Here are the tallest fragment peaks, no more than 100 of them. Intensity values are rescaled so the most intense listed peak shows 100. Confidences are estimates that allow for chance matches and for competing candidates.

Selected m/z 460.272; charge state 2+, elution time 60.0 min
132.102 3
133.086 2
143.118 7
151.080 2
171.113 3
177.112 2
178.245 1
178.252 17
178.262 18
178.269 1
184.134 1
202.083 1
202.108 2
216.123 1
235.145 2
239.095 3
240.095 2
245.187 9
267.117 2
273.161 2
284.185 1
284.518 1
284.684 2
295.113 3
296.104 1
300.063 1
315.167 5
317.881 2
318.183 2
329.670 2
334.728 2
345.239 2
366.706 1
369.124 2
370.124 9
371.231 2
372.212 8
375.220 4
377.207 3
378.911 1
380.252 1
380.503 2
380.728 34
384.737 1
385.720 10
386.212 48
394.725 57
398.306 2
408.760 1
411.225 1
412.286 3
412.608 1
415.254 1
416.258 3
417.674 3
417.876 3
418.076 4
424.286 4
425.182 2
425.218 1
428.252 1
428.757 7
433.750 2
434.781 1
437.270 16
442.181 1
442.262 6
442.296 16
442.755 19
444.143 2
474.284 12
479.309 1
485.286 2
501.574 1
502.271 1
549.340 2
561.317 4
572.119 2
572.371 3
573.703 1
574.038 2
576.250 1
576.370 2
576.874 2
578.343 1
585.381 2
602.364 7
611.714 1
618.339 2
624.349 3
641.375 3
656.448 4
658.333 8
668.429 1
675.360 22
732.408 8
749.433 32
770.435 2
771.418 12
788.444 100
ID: GLFRSNLL
Reliability: firm, 99%
PTMs: none | Molecular formula: C42H70N12O11 | Theoretical neutral mass: 918.5287 Da | Bond coverage: 6 of 7 | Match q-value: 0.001 | Residues the ladder does not order: G1-L2
Peak assignments: y1 132.10; a2 143.12; b2 171.11; internal SN 202.08; y2 245.19; internal SNL 315.17; b3 318.18; b6-17^2 329.67; y6-17^2 366.71; y6^2 375.22; b7-18^2 385.72; b7-17^2 386.21; b7^2 394.73; y4-18 428.25; b4 474.28; b5 561.32; y5 602.36; b6-17 658.33; b6 675.36; y6-17 732.41; y6 749.43; b7-18 770.44; b7-17 771.42; b7 788.44

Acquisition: The sample is from Homo sapiens. Experimental condition: material: brain tumor tissue; clinical group: medulloblastoma; extract: HLA class I immunoprecipitation (W6/32). Which protease was used? None; the peptides were measured undigested. Run on Orbitrap Fusion Lumos, fragmented with CID.